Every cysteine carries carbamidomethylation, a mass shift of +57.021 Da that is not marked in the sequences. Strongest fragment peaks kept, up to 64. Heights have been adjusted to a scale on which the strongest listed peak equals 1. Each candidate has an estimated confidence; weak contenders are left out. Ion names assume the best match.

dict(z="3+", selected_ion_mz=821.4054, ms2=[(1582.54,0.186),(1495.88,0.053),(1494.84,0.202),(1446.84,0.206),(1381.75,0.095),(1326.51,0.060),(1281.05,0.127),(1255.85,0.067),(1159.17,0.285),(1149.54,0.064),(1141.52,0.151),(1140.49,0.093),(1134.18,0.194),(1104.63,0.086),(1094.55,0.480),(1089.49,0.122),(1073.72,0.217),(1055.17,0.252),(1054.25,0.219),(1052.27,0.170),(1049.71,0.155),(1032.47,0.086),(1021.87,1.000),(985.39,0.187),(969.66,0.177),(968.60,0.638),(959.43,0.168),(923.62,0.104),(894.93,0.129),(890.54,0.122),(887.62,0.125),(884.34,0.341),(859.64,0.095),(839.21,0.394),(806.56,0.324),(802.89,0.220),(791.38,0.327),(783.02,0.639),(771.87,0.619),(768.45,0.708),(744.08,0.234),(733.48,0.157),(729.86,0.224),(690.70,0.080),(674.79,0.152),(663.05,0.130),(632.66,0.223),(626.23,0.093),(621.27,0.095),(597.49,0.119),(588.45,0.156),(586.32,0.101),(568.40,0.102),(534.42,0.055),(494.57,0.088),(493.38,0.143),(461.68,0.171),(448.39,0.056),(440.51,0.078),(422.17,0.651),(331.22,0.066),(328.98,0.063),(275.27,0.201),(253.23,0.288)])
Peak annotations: 275.27 y2; 422.17 y3; 493.38 y4; 588.45 b11-H2O²⁺; 597.49 b11²⁺; 621.27 y5; 768.45 y6; 791.38 b15²⁺; 839.21 b16-H2O²⁺; 894.93 y16²⁺; 968.60 y8; 969.66 y8 M+1; 985.39 b18²⁺; 1032.47 b9-NH3; 1049.71 b9; 1094.55 b20²⁺; 1149.54 b21-H2O²⁺; 1381.75 b13; 1494.84 b14; 1495.88 b14 M+1
Peptide candidates:
1) [Delta:H(2)C(2)]-AVTGYRDPYSGSTISLFQAM[Oxidation]QK (80%)
2) something else (20%)
Measured neutral mass: 2461.194 Da

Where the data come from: The origin of the sample is Homo sapiens. Sample details: strain: MCF-7; material: cells; extract: immunoprecipitate, in-gel trypsin digest. Proteolysis was carried out with trypsin. The fragment scans are low resolution (about ±0.5 m/z).